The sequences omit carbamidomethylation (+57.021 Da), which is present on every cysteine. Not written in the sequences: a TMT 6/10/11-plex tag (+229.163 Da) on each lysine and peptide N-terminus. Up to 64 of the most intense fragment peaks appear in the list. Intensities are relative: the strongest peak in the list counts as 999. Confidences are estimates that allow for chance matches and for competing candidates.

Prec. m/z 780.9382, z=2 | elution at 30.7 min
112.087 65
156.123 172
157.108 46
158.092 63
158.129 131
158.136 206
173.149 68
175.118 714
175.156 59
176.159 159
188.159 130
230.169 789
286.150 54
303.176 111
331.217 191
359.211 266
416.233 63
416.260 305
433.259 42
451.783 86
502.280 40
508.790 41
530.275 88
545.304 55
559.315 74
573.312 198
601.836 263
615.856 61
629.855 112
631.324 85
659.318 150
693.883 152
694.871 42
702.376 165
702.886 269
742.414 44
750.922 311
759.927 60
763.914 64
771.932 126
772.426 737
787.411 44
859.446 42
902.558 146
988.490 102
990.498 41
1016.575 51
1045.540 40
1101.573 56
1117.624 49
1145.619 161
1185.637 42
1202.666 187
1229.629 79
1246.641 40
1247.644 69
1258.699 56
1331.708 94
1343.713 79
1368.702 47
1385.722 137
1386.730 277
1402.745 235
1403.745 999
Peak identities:
ion	m/z
imm. R-NH3	112.087
y1-H2O	157.108
y1-NH3	158.092
y1	175.118
intact tag	230.169
y2-NH3	286.150
y2	303.176
a1	331.217
b1	359.211
b2	416.233
y3	416.260
y5 2+	451.783
a3	502.280
b5 2+	508.790
b3	530.275
y4	545.304
b6 2+	573.312
y8 2+	601.836
b7 2+	629.855
a4	631.324
b4	659.318
b8 2+	693.883
precursor-H2O 2+	771.932
precursor-NH3 2+	772.426
y5	902.558
b5	1016.575
a6	1117.624
b6	1145.619
y8-NH3	1185.637
y8	1202.666
b7	1258.699
Possible peptides:
* EGNEKEIQR (0.99)
Modifications: only the fixed ones
Theoretical neutral mass: 1559.8673 Da
Bonds covered: 8 of 8
Protein match: Phosphatidylinositol 3-kinase regulatory subunit alpha (Pik3r1, P26450)
Location: 515-523
Neutral mass: 1559.862 Da
Order not fixed by the main ion series: none

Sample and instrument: organism=Mus musculus. The sample: material: CD4+ T cell blasts; extract: streptavidin affinity purification; mixed: p110δ-AviTag vs control pull-down, unstimulated vs TCR-stimulated. Proteins were cut into peptides with trypsin. Fragmentation: HCD; instrument: Q Exactive Plus.